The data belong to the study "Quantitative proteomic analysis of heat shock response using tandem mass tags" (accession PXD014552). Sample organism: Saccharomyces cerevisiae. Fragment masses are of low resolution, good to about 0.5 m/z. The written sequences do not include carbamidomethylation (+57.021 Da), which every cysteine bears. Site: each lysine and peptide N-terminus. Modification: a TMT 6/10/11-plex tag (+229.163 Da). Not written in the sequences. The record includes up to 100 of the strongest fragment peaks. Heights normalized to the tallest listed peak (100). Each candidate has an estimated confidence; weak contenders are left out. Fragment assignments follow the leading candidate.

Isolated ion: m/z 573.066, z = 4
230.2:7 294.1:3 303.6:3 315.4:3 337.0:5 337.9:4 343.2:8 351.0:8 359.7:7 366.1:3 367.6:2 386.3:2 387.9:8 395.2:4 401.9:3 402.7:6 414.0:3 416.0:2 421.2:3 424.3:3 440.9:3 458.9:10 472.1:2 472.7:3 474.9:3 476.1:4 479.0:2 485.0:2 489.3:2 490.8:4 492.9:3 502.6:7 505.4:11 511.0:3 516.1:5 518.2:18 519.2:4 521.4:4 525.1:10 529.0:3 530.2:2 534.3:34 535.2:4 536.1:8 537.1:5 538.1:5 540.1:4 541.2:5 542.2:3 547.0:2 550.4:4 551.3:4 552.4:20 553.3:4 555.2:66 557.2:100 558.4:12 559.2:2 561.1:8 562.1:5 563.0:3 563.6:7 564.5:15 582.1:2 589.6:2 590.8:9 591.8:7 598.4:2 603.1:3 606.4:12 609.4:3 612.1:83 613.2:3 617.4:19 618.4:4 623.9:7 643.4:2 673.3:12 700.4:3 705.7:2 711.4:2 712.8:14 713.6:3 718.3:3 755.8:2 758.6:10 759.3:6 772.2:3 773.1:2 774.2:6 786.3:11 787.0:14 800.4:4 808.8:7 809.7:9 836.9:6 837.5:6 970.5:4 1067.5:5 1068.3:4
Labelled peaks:
421.2 y3+ +M[Oxidation]VR
673.3 y5+ +HD
774.2 y6+ +T
387.9 y6++
970.5 y8+ +PV
1067.5 y9+ +P
534.3 y9++
712.8 y10++ +K
786.3 y11++ +F
518.2 b3+ +SSN
617.4 b4+ +V
718.3 b5+ +T
612.1 b7++ +FK
758.6 b10++ +PPV
519.2 b3+ isotope
618.4 b4+ isotope
1068.3 y9+ isotope
Call: SSNVTFKPPVTHDM[Oxidation]VR [secure, 99%]
PTMs: oxidation on M14 | Calculated monoisotopic mass: 2288.2353 Da | Share of listed intensity explained: 30% | Protein match: Phosphatidylethanolamine N-methyltransferase (CHO2, P05374) | Protein positions: 30-45 | Species: Saccharomyces cerevisiae